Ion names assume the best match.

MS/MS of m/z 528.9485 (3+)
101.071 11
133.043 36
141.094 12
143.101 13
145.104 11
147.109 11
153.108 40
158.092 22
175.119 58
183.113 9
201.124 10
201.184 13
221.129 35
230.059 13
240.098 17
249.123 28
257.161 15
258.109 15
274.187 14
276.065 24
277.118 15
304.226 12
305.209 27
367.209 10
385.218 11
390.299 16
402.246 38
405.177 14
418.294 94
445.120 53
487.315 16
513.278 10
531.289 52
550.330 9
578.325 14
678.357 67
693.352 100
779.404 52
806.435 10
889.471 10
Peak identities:
ion	m/z
immonium Q	101.071
immonium C(cam)	133.043
y1-17	158.092
y1	175.119
int TF-28	221.129
int EQ-18	240.098
int TF	249.123
y2-17	257.161
int EQ	258.109
y2	274.187
int C[Carbamidomethyl]D	276.065
int FE	277.118
intact tag	305.209
y3-17	385.218
a1	390.299
y3	402.246
int FEQ	405.177
b1	418.294
y4-18	513.278
y4	531.289
a2	550.330
b2	578.325
y5	678.357
b3	693.352
y6	779.404
b4	806.435
b5-18	889.471
Candidate peptides:
  [iTRAQ8plex]-LC[Carbamidomethyl]DLTFEQVR: firm
Formula: C62[13C]7H113N18[15N]O21S | Calculated mass: 1583.8284 Da | Mass error: -3.0 ppm | Matched intensity: 78% | Bonds covered: 9 of 9 | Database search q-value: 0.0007

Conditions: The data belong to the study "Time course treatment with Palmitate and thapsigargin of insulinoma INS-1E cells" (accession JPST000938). The specimen is from Rattus rattus. Sample details: material: INS-1E insulinoma cells; strain: INS-1E. The protein sample was treated with trypsin for digestion. Run on LTQ Orbitrap Velos, fragmented with HCD.